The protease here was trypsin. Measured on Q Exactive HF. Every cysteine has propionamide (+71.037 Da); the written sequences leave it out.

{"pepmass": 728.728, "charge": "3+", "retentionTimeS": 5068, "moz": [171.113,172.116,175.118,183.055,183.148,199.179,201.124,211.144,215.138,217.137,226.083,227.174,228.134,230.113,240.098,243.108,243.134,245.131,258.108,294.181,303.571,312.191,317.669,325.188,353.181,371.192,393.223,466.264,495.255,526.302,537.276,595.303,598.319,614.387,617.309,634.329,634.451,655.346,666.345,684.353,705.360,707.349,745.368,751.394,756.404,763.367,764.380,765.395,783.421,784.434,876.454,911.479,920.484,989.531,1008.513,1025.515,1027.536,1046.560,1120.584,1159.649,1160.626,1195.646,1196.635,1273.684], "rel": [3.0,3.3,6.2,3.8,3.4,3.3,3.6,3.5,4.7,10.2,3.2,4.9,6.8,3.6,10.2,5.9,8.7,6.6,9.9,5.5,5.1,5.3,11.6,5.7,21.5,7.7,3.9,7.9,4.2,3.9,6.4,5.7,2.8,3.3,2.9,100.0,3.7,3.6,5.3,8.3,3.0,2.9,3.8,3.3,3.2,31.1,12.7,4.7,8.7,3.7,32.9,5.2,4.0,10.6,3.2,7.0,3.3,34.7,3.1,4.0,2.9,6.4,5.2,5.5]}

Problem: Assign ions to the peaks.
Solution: internal AV = 171.113, y1 = 175.118, internal LL-CO = 199.179, internal LE-CO = 215.138, internal LL = 227.174, internal VQ = 228.134, a2 = 230.113, b2-H2O = 240.098, internal QN = 243.108, internal LE = 243.134, b2 = 258.108, y6++ = 317.669, b3-H2O = 353.181, b3 = 371.192, y3 = 393.223, b4-H2O = 466.264, y5 = 537.276, b5-H2O = 595.303, y6-NH3 = 617.309, y6 = 634.329, b6-H2O = 666.345, b6 = 684.353, y7-H2O = 745.368, y7 = 763.367, b7 = 783.421, y8 = 876.454, b8 = 911.479, y9 = 989.531, b9 = 1025.515, y10 = 1046.560, b10-H2O = 1120.584, y11 = 1159.649, y12 = 1273.684

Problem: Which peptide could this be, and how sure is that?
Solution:
  EQLLEAVQNLGLLEPGSFAR 0.99

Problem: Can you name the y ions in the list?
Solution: y1, y3, y5, y6, y7, y8, y9, y10, y11 and y12.